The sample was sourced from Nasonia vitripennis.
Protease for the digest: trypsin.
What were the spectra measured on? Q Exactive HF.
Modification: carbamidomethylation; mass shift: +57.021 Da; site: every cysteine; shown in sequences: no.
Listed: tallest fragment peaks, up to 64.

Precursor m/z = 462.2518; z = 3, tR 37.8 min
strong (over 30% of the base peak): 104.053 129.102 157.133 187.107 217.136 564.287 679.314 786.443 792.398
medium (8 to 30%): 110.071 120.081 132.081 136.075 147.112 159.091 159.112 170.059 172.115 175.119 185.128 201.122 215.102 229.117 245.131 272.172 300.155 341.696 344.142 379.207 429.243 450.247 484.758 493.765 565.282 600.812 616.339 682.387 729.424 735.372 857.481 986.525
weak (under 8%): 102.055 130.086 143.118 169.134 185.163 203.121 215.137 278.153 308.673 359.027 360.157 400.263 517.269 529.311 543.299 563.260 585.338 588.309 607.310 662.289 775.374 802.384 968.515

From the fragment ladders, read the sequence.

Precursor record: m/z 462.2518 | charge 3+ | neutral mass 1383.734 Da.

y ladder, read from the C-terminal end, beginning with water plus a proton (19.018):
y1 175.119: +156.101 = R
y2 272.172: +97.053 = P
y3 400.263: +128.091 = K
y4 529.311: +129.048 = E
y5 616.339: +87.028 = S
y6 729.424: +113.085 = L/I
y7 786.443: +57.019 = G
y8 857.481: +71.038 = A
y9 986.525: +129.044 = E
Whole peptide (MH+) minus the last y ion: 398.22 = an unresolved gap

Reading the b ions from the N-terminus, with a proton (1.007) as the start:
b2 185.128: +184.121 = tentatively A + L/I, order unknown
b3 300.155: +115.027 = D

From b 300.155, y 986.525 and the neutral mass: 99.07 = V

These steps get as far as <gap 184.121>DVEAGLSEKPR, leaving the gaps open. L = Leu or Ile.

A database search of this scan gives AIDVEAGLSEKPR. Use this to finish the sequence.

184.121 = AI (calculated 184.121)
Total: 1383.736 Da calculated, 1383.734 Da from the precursor.

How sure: almost certain
Peak annotations:
102.055  immonium E
157.133  a(2)
175.119  y(1)
185.128  b(2)
272.172  y(2)
300.155  b(3)
308.673  y(5)++
344.142  internal-DVE
400.263  y(3)
429.243  y(8)++
484.758  y(9)-H2O++
493.765  y(9)++
529.311  y(4)
543.299  y(10)++
600.812  y(11)++
616.339  y(5)
729.424  y(6)
786.443  y(7)
857.481  y(8)
968.515  y(9)-H2O
986.525  y(9)
Probable co-eluting peptide: MLDNAGFR, 2+, precursor 462.22. Ions: b(2) 245.131, b(3) 360.157, y(3) 379.207, y(4) 450.247, y(5) 564.287, y(6) 679.314, y(7) 792.398